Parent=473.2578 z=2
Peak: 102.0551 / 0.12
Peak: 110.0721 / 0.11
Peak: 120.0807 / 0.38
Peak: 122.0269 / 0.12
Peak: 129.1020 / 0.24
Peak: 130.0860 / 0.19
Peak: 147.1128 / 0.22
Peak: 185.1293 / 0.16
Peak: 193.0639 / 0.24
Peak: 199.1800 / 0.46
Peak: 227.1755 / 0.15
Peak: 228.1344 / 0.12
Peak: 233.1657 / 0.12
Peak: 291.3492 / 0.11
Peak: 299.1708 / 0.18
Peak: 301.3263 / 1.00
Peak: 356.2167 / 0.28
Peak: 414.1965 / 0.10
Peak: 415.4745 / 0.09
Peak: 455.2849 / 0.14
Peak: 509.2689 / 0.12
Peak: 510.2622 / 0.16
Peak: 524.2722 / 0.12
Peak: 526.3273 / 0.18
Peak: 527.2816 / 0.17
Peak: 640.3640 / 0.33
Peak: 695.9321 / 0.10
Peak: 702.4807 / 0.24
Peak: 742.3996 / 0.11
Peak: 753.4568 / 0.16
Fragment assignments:
102.0551,imm E
122.0269,y1
193.0639,y2
199.1800,a2
227.1755,b2
299.1708,internal-ANL
356.2167,b3
414.1965,internal-EVAN
455.2849,b4
526.3273,b5
640.3640,b6
753.4568,b7
Best match: LIEVANLAC (99%)
Modified residues: none
Calculated monoisotopic mass: 944.5001 Da
Precursor mass error: +1.0 ppm
Explained intensity: 40%
Backbone bonds with an ion: 7 of 8
Neutral mass: 944.501 Da

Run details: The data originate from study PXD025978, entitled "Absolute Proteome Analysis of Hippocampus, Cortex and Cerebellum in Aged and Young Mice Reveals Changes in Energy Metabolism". Organism of origin: Mus musculus. Conditions of this sample: strain: C57BL/10J; extract: SDS lysate, MED FASP LysC and trypsin digest. Enzymatic digestion was performed using trypsin. Acquisition details: instrument Q Exactive HF, fragmentation HCD.